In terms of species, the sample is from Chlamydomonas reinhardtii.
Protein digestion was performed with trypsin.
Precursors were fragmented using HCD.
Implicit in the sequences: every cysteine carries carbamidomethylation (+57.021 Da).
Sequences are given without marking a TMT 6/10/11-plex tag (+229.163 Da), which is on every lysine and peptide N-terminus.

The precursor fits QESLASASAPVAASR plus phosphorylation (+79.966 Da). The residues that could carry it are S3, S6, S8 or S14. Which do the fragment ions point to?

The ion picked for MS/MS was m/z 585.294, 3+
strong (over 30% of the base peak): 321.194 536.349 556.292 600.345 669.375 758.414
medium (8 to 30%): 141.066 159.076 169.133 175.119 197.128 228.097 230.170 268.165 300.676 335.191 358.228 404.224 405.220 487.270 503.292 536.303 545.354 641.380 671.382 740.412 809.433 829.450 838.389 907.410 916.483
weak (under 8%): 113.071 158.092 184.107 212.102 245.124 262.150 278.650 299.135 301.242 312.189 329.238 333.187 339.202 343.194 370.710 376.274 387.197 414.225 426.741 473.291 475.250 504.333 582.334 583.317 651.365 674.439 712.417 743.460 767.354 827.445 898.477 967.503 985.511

Site: S3. Peptide: QES(+79.97)LASASAPVAASR. The fragment evidence, b4 at 767.354, b5 at 838.389 and y10 at 916.483, agrees with S3 but not with S6. Take b4 at 767.354 and y9 at 829.450: this evidence fits S3 and not S8. Agreement with y6^2 at 300.676, y4 at 404.224 and y6 at 600.345 is found for S3 but not for S14.

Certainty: confident
Annotated peaks:
141.07	AS-H2O internal
158.09	y1-NH3
159.08	AS internal
169.13	PV-CO internal
175.12	y1
197.13	PV internal
230.17	cleaved tag
245.12	y2-NH3
262.15	y2
268.17	APV internal
300.68	y6^2
333.19	y3
339.20	APVA internal
343.19	LASA internal
358.23	b1
370.71	y8-H2O^2
387.20	y4-NH3
404.22	y4
487.27	b2
503.29	y5
556.29	b3-H3PO4
582.33	y6-H2O
583.32	y6-NH3
600.35	y6
669.38	b4-H3PO4
671.38	y7
740.41	b5-H3PO4
758.41	y8
767.35	b4
827.45	b6-H3PO4
829.45	y9
838.39	b5
898.48	b7-H3PO4
907.41	b6-H2O
916.48	y10
985.51	b8-H3PO4